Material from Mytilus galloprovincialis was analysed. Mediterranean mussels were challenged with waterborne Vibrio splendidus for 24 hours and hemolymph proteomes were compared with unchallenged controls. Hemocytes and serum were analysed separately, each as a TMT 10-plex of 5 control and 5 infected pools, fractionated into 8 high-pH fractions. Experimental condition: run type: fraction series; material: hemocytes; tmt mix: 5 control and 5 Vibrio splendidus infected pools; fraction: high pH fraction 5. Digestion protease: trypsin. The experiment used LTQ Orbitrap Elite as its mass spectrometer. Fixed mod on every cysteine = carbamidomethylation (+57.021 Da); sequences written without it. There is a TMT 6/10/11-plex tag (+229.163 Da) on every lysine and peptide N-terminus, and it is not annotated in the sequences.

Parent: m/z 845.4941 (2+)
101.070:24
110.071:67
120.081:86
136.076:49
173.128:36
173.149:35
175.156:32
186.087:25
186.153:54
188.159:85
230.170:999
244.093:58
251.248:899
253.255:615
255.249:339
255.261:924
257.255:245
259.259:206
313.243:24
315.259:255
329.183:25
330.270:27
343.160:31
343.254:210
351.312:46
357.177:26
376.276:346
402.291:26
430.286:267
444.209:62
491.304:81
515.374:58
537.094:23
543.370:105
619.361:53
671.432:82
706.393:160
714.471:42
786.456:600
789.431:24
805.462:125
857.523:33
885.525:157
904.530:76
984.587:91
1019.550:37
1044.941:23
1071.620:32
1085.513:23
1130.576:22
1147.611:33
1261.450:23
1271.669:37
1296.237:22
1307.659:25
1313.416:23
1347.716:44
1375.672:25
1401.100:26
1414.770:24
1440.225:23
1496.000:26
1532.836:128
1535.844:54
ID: ISLQDVVSQDK (confidence 99%)
Elemental formula: C68[13C]8H130N16[15N]2O24 | Monoisotopic mass: 1688.9714 Da | Mass error: +1.3 ppm | Bond coverage: 10 of 10 | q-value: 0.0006 | Order taken from the database: none
Labelled peaks:
101.070:24 = immonium Q
110.071:67 = ?
120.081:86 = ?
136.076:49 = ?
173.128:36 = ?
173.149:35 = ?
175.156:32 = ?
186.087:25 = ?
186.153:54 = ?
188.159:85 = ?
230.170:999 = intact tag
244.093:58 = ?
251.248:899 = ?
253.255:615 = ?
255.249:339 = ?
255.261:924 = ?
257.255:245 = ?
259.259:206 = ?
313.243:24 = ?
315.259:255 = a1
329.183:25 = internal SLQ
330.270:27 = ?
343.160:31 = internal QDV
343.254:210 = b1
351.312:46 = ?
357.177:26 = internal LQD
376.276:346 = y1
402.291:26 = a2
430.286:267 = b2
444.209:62 = internal SLQD
491.304:81 = y2
515.374:58 = a3
537.094:23 = ?
543.370:105 = b3
619.361:53 = y3
671.432:82 = b4
706.393:160 = y4
714.471:42 = ?
786.456:600 = b5
789.431:24 = ?
805.462:125 = y5
857.523:33 = a6
885.525:157 = b6
904.530:76 = y6
984.587:91 = b7
1019.550:37 = y7
1044.941:23 = ?
1071.620:32 = b8
1085.513:23 = ?
1130.576:22 = ?
1147.611:33 = y8
1261.450:23 = ?
1271.669:37 = ?
1296.237:22 = ?
1307.659:25 = ?
1313.416:23 = ?
1347.716:44 = ?
1375.672:25 = ?
1401.100:26 = ?
1414.770:24 = ?
1440.225:23 = ?
1496.000:26 = ?
1532.836:128 = ?
1535.844:54 = ?